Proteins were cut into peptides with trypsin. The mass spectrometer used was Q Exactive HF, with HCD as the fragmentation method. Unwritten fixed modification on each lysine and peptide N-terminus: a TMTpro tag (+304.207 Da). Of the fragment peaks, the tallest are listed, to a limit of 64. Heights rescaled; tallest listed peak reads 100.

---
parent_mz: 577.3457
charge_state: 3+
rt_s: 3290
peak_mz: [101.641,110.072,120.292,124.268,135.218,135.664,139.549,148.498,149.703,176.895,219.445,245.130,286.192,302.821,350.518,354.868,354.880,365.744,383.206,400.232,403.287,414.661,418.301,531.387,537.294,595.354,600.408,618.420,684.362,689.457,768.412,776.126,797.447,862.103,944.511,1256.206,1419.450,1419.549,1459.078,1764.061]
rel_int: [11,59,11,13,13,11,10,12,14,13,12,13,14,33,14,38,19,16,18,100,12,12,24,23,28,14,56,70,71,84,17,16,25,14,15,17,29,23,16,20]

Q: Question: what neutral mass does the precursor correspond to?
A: Neutral mass: 1729.015 Da; formula: (m/z − 1.00728) × 3.

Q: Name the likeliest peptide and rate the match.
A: LISAPFLFHPQR (prob. 0.99)

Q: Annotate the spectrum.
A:
- imm H, 110.072
- int. PF, 245.130
- y3-NH3, 383.206
- y3, 400.232
- b1, 418.301
- b2, 531.387
- y4, 537.294
- b3-H2O, 600.408
- b3, 618.420
- y5, 684.362
- b4, 689.457
- y6, 797.447
- y7, 944.511

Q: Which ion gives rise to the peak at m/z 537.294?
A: m/z 537.294 = y4; the last 4 residues (HPQR), charge 1+.